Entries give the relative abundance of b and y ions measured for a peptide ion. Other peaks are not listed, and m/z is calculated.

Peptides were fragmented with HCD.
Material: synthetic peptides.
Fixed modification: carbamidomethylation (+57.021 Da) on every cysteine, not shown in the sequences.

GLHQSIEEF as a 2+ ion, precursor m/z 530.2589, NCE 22
166.086;0.88 [y1],295.129;0.23 [y2],308.172;0.03 [b3],383.198;0.09 [b7++],424.171;0.09 [y3],
436.230;0.05 [b4],447.719;0.47 [b8++],523.262;0.06 [b5],636.346;0.27 [b6],765.389;0.77 [b7],
894.432;1.00 [b8]

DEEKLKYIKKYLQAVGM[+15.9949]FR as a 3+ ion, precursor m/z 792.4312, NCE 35
175.119;0.36 [y1],245.077;1.00 [b2],322.187;0.13 [y2],374.119;0.46 [b3],469.223;0.02 [y3],
502.214;0.25 [b4],526.244;0.48 [y4],574.322;0.14 [b9++],614.829;0.22 [y10++],615.298;0.76 [b5],
625.313;0.44 [y5],638.369;0.27 [b10++],678.876;0.20 [y11++],696.350;0.68 [y6],719.901;0.38 [b11++],
735.419;0.11 [y12++],743.393;0.26 [b6],776.443;0.46 [b12++],816.950;0.19 [y13++],824.408;0.67 [y7],
840.472;0.18 [b13++],875.991;0.12 [b14++],880.998;0.27 [y14++],906.457;0.19 [b7],925.525;0.07 [b15++],
937.492;0.52 [y8],1001.587;0.08 [y16++],1019.541;0.31 [b8],1100.556;0.36 [y9],1147.636;0.08 [b9],
1228.651;0.12 [y10],1275.731;0.04 [b10]

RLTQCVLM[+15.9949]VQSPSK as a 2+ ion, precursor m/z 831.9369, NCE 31
147.113;0.16 [y1],234.145;0.13 [y2],331.198;1.00 [y3],418.230;0.55 [y4],436.245;0.06 [b7++],
499.299;0.06 [b4],509.762;0.19 [b8++],546.288;0.16 [y5],559.296;0.03 [b9++],645.357;0.10 [y6],
666.842;0.03 [b11++],758.398;0.19 [b6],792.392;0.06 [y7],871.482;0.29 [b7],905.476;0.06 [y8],
1018.517;0.19 [b8],1117.586;0.16 [b9],1245.644;0.26 [b10],1332.676;0.39 [b11],1516.761;0.03 [b13]

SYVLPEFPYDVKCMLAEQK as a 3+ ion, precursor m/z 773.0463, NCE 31
147.113;0.07 [y1],251.103;1.00 [b2],275.171;0.07 [y2],350.171;0.69 [b3],404.214;0.05 [y3],
463.255;0.05 [b4],475.251;0.09 [y4],553.788;0.03 [y9++],588.335;0.04 [y5],611.302;0.02 [y10++],
692.834;0.01 [y11++],719.376;0.03 [y6],741.360;0.32 [y12++],814.894;0.37 [y13++],879.406;0.16 [y7],
927.942;0.73 [y15++],984.484;0.16 [y16++],1007.501;0.09 [y8],1034.018;0.03 [y17++],1106.570;0.08 [y9],
1221.597;0.05 [y10],1384.660;0.03 [y11],1481.713;0.20 [y12],1628.781;0.03 [y13]

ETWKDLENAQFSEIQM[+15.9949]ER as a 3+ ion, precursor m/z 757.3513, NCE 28
175.119;0.13 [y1],231.098;0.05 [b2],304.162;0.10 [y2],346.673;0.03 [y5++],387.195;0.03 [b6++],
417.177;0.03 [b3],451.197;0.26 [y3],508.738;0.13 [b8++],528.245;0.10 [y8++],544.256;0.18 [b9++],
579.255;0.54 [y4],608.286;0.10 [b10++],660.299;0.05 [b5],681.820;0.13 [b11++],692.340;0.51 [y5],
773.383;0.10 [b6],821.382;0.38 [y6],902.425;0.15 [b7],908.414;1.00 [y7],1016.468;0.15 [b8],
1020.478;0.03 [y16++],1055.483;0.74 [y8],1087.505;0.21 [b9],1183.541;0.13 [y9],1215.564;0.21 [b10]

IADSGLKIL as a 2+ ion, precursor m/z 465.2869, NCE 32
132.102;0.25 [y1],185.128;1.00 [b2],245.186;0.14 [y2],300.155;0.26 [b3],315.713;0.01 [y6++],
373.281;0.67 [y3],387.187;0.03 [b4],399.740;0.01 [b8++],444.209;0.70 [b5],486.365;0.08 [y4],
543.386;0.15 [y5],557.293;0.16 [b6],630.419;0.42 [y6],685.388;0.78 [b7],745.445;0.75 [y7],
798.472;0.21 [b8],816.483;0.83 [y8]

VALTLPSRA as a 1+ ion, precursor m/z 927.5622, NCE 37
171.113;0.67 [b2],284.197;0.69 [b3],385.245;1.00 [b4],430.241;0.64 [y4],498.329;0.11 [b5],
543.325;0.22 [y5],838.515;0.27 [b8]

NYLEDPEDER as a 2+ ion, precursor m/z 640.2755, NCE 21
175.119;0.02 [y1],278.114;0.76 [b2],304.162;0.10 [y2],391.198;0.61 [b3],419.188;0.02 [y3],
501.722;0.10 [y8++],520.240;0.19 [b4],583.254;0.12 [y9++],635.267;0.15 [b5],645.284;0.56 [y5],
760.311;0.49 [y6],889.353;0.86 [y7],976.389;0.02 [b8],1002.437;1.00 [y8]

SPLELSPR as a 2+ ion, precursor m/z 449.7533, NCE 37
175.119;0.11 [y1],185.092;0.34 [b2],272.172;0.15 [y2],298.176;0.09 [b3],359.204;0.21 [y3],
406.237;0.07 [y7++],427.219;0.04 [b4],472.288;0.66 [y4],601.330;1.00 [y5],714.414;0.87 [y6],
724.388;0.02 [b7],811.467;0.05 [y7]

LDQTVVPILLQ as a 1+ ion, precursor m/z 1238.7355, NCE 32
147.076;0.25 [y1],229.118;0.03 [b2],260.160;0.15 [y2],357.177;0.16 [b3],373.245;0.14 [y3],
458.225;0.14 [b4],557.293;0.29 [b5],583.381;1.00 [y5],656.361;0.15 [b6],682.450;0.16 [y6],
753.414;0.03 [b7],866.498;0.04 [b8],979.582;0.04 [b9]

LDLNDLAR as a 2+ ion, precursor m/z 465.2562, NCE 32
175.119;0.16 [y1],229.118;0.40 [b2],246.156;0.13 [y2],342.202;0.03 [b3],351.201;0.02 [y6++],
359.240;0.34 [y3],456.245;0.02 [b4],474.267;0.32 [y4],571.272;0.13 [b5],588.310;0.78 [y5],
684.356;0.07 [b6],701.394;1.00 [y6],816.421;0.86 [y7]

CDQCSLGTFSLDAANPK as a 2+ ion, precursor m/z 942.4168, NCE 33
147.113;0.10 [y1],244.166;0.60 [y2],276.065;0.43 [b2],358.208;0.32 [y3],404.123;0.78 [b3],
429.246;0.16 [y4],500.283;0.38 [y5],564.154;0.17 [b4],615.310;0.23 [y6],651.186;0.05 [b5],
728.394;0.17 [y7],815.426;0.33 [y8],962.494;0.33 [y9],1063.542;0.27 [y10],1120.563;1.00 [y11],
1233.647;0.29 [y12],1320.679;0.25 [y13],1480.710;0.13 [y14]

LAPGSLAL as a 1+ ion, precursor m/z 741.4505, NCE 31
185.128;0.03 [b2],203.139;0.03 [y2],316.223;0.02 [y3],339.203;0.03 [b4],426.235;0.40 [b5],
539.319;0.17 [b6],557.329;1.00 [y6],610.356;0.05 [b7],628.366;0.02 [y7]